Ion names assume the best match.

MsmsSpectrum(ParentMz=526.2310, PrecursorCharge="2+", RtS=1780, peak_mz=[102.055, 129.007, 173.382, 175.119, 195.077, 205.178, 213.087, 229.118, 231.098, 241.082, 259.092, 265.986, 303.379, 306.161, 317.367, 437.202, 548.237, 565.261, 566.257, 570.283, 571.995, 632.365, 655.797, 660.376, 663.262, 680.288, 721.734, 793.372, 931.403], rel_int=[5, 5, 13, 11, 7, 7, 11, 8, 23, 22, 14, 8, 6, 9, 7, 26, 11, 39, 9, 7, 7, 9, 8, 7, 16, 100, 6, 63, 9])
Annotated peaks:
102.055	a1
175.119	y1
229.118	int. ID
231.098	a2
241.082	b2-18
259.092	b2
306.161	y2
437.202	y3
548.237	y4-17
565.261	y4
663.262	y5-17
680.288	y5
793.372	y6
Peptide: EEIDQMMR
Chance of being right: 0.99
Molecular formula: C41H70N12O16S2; Mass error: +0.0 ppm; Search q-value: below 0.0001; Source protein: Chaperone protein DnaK (dnaK, A0A0D8FY77); Protein positions: 482-489; Species: Ferrimicrobium acidiphilum; Precursor neutral mass: 1050.447 Da

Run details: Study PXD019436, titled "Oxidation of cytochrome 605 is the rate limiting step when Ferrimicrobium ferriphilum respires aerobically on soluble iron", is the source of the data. Derived from Ferrimicrobium acidiphilum DSM 19497. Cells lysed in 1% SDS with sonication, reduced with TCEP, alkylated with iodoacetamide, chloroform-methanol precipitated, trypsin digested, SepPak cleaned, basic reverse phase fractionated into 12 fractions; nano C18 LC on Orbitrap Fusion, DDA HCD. Enzymatic digestion was performed using trypsin. Recorded with HCD fragmentation (instrument: Orbitrap Fusion).